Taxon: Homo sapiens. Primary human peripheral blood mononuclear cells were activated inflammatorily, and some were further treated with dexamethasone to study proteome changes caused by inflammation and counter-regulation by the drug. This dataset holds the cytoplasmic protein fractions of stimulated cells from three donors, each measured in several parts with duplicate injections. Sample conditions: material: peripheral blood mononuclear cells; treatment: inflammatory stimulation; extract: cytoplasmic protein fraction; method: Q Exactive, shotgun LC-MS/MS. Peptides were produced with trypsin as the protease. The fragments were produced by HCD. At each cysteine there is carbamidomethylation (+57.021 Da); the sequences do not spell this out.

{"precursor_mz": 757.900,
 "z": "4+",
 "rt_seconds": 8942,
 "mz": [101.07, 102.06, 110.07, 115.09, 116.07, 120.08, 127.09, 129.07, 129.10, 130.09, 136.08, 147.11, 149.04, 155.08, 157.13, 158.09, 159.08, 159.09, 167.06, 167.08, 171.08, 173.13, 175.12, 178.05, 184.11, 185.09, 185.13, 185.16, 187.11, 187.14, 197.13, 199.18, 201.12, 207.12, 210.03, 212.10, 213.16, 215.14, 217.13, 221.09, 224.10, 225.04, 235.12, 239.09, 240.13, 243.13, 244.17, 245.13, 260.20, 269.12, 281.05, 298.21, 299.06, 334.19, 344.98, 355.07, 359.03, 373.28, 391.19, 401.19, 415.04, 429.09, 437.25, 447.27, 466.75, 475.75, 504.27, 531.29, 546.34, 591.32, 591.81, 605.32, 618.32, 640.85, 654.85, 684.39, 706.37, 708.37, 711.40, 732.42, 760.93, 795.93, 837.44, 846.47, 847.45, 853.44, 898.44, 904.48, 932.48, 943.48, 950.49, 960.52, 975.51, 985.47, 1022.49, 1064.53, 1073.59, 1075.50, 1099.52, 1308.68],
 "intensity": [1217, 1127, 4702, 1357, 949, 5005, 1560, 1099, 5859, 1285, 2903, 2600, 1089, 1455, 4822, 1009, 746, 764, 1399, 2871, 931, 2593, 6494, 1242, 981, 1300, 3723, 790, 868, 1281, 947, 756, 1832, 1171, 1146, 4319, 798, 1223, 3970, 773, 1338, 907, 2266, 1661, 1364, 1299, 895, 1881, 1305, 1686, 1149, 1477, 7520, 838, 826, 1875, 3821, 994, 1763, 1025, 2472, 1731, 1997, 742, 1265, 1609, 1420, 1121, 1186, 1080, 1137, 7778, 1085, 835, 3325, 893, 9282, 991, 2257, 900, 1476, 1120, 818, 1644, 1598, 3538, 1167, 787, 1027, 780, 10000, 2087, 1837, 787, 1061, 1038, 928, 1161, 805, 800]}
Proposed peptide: AIIEKEYQPHVIVSTTGPNPFTTLTDR at M+1
How sure: very likely
Modified residues: none; Bond coverage: 16 of 26; Protein match: Alpha-adducin (ADD1, P35611); Location: 544-570; Measured neutral mass: 3027.571 Da (M+1 peak)
Marked peaks: 101.07 = immonium Q, 102.06 = immonium E, 110.07 = immonium H, 120.08 = immonium F, 127.09 = internal GP-CO, 136.08 = immonium Y, 155.08 = internal GP, 157.13 = a_2, 158.09 = y_1-NH3, 159.08 = internal TG, 175.12 = y_1, 184.11 = internal PN-CO, 185.13 = b_2, 185.16 = internal VI-CO, 187.11 = internal VS, 187.14 = internal TL-CO, 197.13 = internal TL-H2O, 207.12 = internal PH-CO, 212.10 = internal PN, 213.16 = internal VI, 215.14 = internal TL, 217.13 = internal PF-CO, 235.12 = internal PH, 243.13 = internal IE, 245.13 = internal PF, 269.12 = internal GPN, 298.21 = b_3, 334.19 = b_6-NH3++, 391.19 = y_3, 447.27 = internal PHVI, 466.75 = y_8-H2O++, 475.75 = y_8++, 504.27 = y_4, 546.34 = internal PHVIV, 605.32 = y_5, 654.85 = b_11++, 684.39 = b_6, 706.37 = y_6, 711.40 = b_12++, 760.93 = b_13++, 795.93 = b_14-NH3++, 847.45 = b_7, 853.44 = y_7, 932.48 = y_8-H2O, 950.49 = y_8, 975.51 = b_8, 1064.53 = y_9, 1308.68 = b_11